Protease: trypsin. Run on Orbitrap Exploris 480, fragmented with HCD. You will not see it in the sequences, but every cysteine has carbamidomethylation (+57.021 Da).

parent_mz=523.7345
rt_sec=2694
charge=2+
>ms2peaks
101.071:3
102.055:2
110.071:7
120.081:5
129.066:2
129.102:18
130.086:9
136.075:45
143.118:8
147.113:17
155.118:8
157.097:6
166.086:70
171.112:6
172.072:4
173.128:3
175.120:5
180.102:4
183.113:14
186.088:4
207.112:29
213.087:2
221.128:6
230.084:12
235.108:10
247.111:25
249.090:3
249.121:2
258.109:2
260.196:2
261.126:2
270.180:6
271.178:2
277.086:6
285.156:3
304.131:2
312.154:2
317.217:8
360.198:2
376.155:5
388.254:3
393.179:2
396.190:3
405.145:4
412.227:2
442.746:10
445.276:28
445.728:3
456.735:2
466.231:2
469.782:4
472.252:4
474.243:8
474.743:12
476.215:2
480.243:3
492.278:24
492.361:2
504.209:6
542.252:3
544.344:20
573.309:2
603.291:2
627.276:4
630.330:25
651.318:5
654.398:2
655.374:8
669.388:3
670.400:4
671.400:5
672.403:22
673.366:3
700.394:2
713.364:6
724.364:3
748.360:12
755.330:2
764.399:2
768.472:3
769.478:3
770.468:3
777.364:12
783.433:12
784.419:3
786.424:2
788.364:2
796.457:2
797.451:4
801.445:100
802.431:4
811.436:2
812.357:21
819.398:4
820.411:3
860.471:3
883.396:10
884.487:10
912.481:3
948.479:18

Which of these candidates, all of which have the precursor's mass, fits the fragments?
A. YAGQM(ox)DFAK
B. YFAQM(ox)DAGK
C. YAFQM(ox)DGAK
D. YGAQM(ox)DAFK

A = YAGQM(ox)DFAK.

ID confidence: very high, 99%
Ions assigned: 147.113: y1; 480.243: y4; 627.276: y5; 755.330: y6; 812.357: y7; 883.396: y8; 235.108: b2; 129.102: y1-18; 130.086: y1-17; 748.360: y7-64; 819.398: y8-64; 207.112: a2; 101.071: immonium Q; 120.081: immonium F; 136.075: immonium Y
Another precursor seems to contribute: VM(ox)EQVGAGIK, 2+, precursor 524.28. Ions: 247.111: b2; 260.196: y2; 317.217: y3; 376.155: b3; 388.254: y4; 445.276: y5; 504.209: b4; 544.344: y6; 672.403: y7; 801.445: y8; 948.479: y9